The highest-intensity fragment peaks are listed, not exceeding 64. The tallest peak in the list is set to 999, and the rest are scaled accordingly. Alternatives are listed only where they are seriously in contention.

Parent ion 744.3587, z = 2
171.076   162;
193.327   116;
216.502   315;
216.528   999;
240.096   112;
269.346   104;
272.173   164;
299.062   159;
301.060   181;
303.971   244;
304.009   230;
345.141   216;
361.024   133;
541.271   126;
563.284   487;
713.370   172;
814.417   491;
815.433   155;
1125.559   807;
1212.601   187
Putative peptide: SSTSPDVTQGQQPR
Probability correct: 90%
Mods: none | Chemical formula: C59H98N20O25 | Monoisotopic mass: 1486.7012 Da | Precursor error: +1.1 ppm | Intensity explained: 45% | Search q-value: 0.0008 | Observed mass: 1486.703 Da | Stretches of unproven order: S1-T3, P5-V7, Q9-Q12, P13-R14
Peak identities: [(1125.559, "y10"), (814.417, "y7"), (563.284, "y10²⁺"), (345.141, "b4-H2O"), (1212.601, "y11"), (713.370, "y6"), (272.173, "y2")]

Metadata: The biological material was derived from Bos taurus. Sample details: material: hypothalamic arcuate nucleus. Protease used: trypsin. Spectra were recorded on Q Exactive HF using HCD fragmentation.